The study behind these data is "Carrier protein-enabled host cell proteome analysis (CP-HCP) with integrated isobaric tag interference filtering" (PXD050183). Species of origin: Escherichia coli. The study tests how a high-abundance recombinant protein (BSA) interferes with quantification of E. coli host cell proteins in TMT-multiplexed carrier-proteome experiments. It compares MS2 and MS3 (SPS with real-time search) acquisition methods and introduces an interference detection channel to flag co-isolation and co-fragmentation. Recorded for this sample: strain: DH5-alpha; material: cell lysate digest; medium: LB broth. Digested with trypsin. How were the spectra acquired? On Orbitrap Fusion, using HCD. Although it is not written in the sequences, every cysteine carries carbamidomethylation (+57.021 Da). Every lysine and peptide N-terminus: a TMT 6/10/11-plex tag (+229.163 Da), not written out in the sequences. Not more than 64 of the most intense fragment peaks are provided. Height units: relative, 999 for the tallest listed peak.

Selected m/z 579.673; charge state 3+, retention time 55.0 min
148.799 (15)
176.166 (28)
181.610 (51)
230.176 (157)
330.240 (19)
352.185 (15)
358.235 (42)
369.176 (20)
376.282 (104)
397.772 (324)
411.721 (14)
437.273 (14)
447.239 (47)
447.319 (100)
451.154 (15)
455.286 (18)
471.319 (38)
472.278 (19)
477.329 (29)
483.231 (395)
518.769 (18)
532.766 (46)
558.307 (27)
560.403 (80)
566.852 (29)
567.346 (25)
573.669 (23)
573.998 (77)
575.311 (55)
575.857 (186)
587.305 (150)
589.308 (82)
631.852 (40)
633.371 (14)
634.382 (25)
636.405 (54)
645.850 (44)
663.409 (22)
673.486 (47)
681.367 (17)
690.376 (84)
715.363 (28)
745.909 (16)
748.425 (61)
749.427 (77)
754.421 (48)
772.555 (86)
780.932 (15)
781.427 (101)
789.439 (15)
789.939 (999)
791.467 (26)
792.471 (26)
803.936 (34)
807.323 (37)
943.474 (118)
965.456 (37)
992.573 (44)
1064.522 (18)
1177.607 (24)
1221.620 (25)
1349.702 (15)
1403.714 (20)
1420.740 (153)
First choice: QNDQIDVLLAK and a sodium ion in place of a proton (+21.982 Da), position not fixed by the fragments 0.90
Precursor neutral mass: 1735.997 Da
Interpreted peaks: a1 at 330.240, b1 at 358.235, y1 at 376.282, y2 at 447.319, y6^2 at 455.286, b2 at 472.278, y3 at 560.403, y8-18^2 at 566.852, y8-17^2 at 567.346, prec-18^3 at 573.669, prec-17^3 at 573.998, y8^2 at 575.857, b3 at 587.305, y9^2 at 633.371, y4 at 673.486, b4 at 715.363, y5 at 772.555, b6 at 965.456, b7 at 1064.522, b8 at 1177.607